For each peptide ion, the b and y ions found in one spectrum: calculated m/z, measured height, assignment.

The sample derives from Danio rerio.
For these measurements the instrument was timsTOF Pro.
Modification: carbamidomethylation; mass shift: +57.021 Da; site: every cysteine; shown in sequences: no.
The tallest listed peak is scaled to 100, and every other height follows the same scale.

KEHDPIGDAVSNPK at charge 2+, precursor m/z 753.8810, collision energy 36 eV
244.166,83 y2+
258.145,100 b2+
358.208,52 y3+
395.204,62 b3+
445.241,65 y4+
510.231,95 b4+
544.309,52 y5+
615.346,25 y6+
720.367,14 b6+
730.373,31 y7+
777.389,25 b7+
787.394,45 y8+
892.416,26 b8+
900.479,34 y9+
997.531,81 y10+
1112.558,48 y11+
1263.596,14 b12+
1360.649,46 b13+

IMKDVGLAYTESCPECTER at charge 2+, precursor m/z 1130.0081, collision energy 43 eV
245.132,45 b2+
304.162,16 y2+
373.227,41 b3+
405.209,31 y3+
488.254,59 b4+
565.240,25 y4+
587.322,59 b5+
644.344,27 b6+
694.282,33 y5+
757.428,55 b7+
791.335,96 y6+
828.465,100 b8+
951.366,21 y7+
991.528,48 b9+
1038.398,29 y8+
1092.576,14 b10+
1167.441,20 y9+
1221.618,13 b11+
1268.488,15 y10+
1308.650,14 b12+
1431.552,14 y11+
1468.681,18 b13+
1502.589,13 y12+
1672.694,24 y14+

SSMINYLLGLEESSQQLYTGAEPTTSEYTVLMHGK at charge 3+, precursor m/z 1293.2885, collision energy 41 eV
419.196,28 b4+
533.239,47 b5+
696.302,56 b6+
732.364,19 y13++
785.434,53 y7+
796.885,54 y14++
809.386,100 b7+
832.403,46 y15++
860.914,49 y16++
922.470,28 b8+
948.497,76 y8+
992.970,62 y18++
1092.576,13 b10+
1221.086,32 y22++
1450.187,13 y26++
1478.698,54 y27++
1535.240,21 y28++

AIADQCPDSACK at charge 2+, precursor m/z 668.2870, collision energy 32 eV
256.166,27 b3+
307.143,16 y2+
371.193,57 b4+
378.181,40 y3+
465.213,48 y4+
499.251,18 b5+
580.240,15 y5+
659.282,12 b6+
677.292,100 y6+
756.334,8 b7+
837.323,40 y7+
965.382,14 y8+
1029.431,39 b10+
1080.408,22 y9+
1151.446,53 y10+
1189.461,7 b11+

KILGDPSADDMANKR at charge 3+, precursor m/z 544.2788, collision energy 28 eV
244.651,21 y4++
303.214,24 y2+
310.171,28 y5++
312.689,18 b6++
355.270,13 b3+
367.684,28 y6++
412.292,8 b4+
417.257,28 y3+
425.198,24 y7++
460.716,20 y8++
488.294,37 y4+
504.232,37 y9++
527.319,100 b5+
552.759,10 y10++
610.272,21 y11++
619.334,26 y5+
638.783,23 y12++
695.325,25 y13++
711.404,13 b7+
734.361,16 y6+
751.867,14 y14++
782.441,15 b8+
849.388,34 y7+
897.468,10 b9+
920.425,17 y8+
1007.457,8 y9+
1012.495,15 b10+
1104.510,10 y10+
1219.537,20 y11+
1276.559,22 y12+

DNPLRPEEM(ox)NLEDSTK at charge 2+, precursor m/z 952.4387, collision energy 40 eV
248.160,60 y2+
335.193,40 y3+
440.214,28 b4+
450.219,45 y4+
596.315,49 b5+
692.346,100 y6+
693.368,59 b6+
822.410,12 b7+
951.453,53 b8+
953.424,85 y8+
1082.467,35 y9+
1212.531,43 b10+

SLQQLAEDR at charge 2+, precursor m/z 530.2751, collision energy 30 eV
290.146,18 y2+
329.182,20 b3+
419.188,34 y3+
457.241,20 b4+
490.226,53 y4+
570.325,18 b5+
603.310,100 y5+
731.368,60 y6+
859.427,42 y7+
972.511,12 y8+

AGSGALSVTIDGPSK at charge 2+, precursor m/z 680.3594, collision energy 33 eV
273.119,85 b4+
331.198,70 y3+
344.156,88 b5+
388.219,61 y4+
457.241,57 b6+
503.246,43 y5+
616.330,28 y6+
717.378,58 y7+
744.389,16 b9+
816.446,48 y8+
903.478,100 y9+
1016.562,68 y10+
1029.521,64 b12+
1087.599,77 y11+

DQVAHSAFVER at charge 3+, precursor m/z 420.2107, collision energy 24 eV
304.162,68 y2+
403.230,32 y3+
414.198,74 b4+
423.217,100 y7++
458.735,60 y8++
508.270,43 y9++
550.298,57 y4+
621.336,18 y5+
708.367,30 y6+
845.426,75 y7+

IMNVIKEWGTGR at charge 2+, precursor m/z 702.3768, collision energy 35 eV
359.175,89 b3+
390.210,26 y4+
458.243,28 b4+
571.327,50 b5+
576.289,24 y5+
705.331,44 y6+
833.426,100 y7+
946.510,29 y8+
1045.579,27 y9+

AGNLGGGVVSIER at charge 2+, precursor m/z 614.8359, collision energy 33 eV
243.109,17 b3+
304.162,15 y2+
356.193,11 b4+
413.214,13 b5+
417.246,3 y3+
470.236,4 b6+
504.278,7 y4+
603.346,13 y5+
626.326,9 b8+
702.414,10 y6+
725.394,4 b9+
759.436,22 y7+
816.457,17 y8+
873.479,100 y9+
986.563,16 y10+
1100.606,12 y11+
1157.627,4 y12+

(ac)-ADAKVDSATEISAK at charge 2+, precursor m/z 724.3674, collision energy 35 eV
218.150,55 y2+
229.082,84 b2+
300.119,96 b3+
305.182,75 y3+
418.266,71 y4+
428.214,87 b4+
527.282,55 b5+
547.309,90 y5+
642.309,14 b6+
648.356,54 y6+
719.393,100 y7+
729.341,57 b7+
806.425,16 y8+
901.426,14 b9+
921.452,74 y9+
1020.521,32 y10+
1030.469,41 b10+
1148.616,23 y11+
1219.653,28 y12+

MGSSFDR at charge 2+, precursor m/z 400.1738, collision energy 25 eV
276.101,30 b3+
290.146,11 y2+
437.214,37 y3+
510.202,38 b5+
524.246,55 y4+
611.278,32 y5+
668.300,100 y6+

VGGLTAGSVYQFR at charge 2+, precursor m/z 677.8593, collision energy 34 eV
214.119,42 b3+
322.187,71 y2+
327.203,85 b4+
428.250,46 b5+
450.246,40 y3+
499.287,44 b6+
556.309,23 b7+
613.309,100 y4+
643.341,40 b8+
712.378,23 y5+
799.410,77 y6+
856.431,71 y7+
927.468,81 y8+
1028.516,48 y9+
1141.600,83 y10+
1180.600,94 b12+
1198.621,52 y11+
1255.643,19 y12+